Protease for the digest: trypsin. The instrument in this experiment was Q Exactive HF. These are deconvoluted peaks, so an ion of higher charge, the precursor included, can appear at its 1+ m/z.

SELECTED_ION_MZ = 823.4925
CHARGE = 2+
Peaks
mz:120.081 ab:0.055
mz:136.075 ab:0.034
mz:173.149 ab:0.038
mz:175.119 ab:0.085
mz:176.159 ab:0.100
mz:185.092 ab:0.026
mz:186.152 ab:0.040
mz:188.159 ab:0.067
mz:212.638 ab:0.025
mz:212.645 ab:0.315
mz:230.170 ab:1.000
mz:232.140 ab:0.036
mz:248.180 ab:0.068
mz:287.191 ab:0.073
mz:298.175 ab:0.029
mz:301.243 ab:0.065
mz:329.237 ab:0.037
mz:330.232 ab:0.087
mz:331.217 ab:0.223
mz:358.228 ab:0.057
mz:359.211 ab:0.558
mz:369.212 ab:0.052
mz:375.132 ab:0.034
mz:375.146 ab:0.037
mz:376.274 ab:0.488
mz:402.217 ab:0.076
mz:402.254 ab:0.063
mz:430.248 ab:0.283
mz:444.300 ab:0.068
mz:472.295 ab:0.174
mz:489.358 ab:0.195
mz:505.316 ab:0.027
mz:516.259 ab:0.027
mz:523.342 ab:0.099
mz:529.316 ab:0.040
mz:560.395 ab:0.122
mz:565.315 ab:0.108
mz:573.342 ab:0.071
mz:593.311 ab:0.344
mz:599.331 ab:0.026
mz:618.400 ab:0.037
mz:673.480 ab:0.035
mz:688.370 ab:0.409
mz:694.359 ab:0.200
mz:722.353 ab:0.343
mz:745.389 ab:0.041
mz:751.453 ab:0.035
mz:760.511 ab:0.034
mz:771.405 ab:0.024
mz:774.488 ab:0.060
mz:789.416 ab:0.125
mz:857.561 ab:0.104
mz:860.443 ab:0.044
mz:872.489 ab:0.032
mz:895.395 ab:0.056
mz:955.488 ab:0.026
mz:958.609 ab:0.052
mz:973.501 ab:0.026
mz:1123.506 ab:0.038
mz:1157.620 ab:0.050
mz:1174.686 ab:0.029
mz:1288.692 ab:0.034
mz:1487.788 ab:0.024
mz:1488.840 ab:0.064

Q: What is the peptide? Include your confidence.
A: [TMT6plex]-EITN[Deamidated]LAPSTIK[TMT6plex], 0.99

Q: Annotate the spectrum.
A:
cleaved tag 230.17
a1+ 331.22
b1+ 359.21
internal LAPS 369.21
y1+ 376.27
a2+ 444.30
b2+ 472.30
y2+ 489.36
b3+ 573.34
b4+ 688.37
y5+ 774.49
b6+ 872.49
y7+ 958.61
b9+ 1157.62
y9+ 1174.69

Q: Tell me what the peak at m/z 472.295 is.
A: Ion b2+ is the peak at m/z 472.295: the first 2 residues (EI), charge 1+.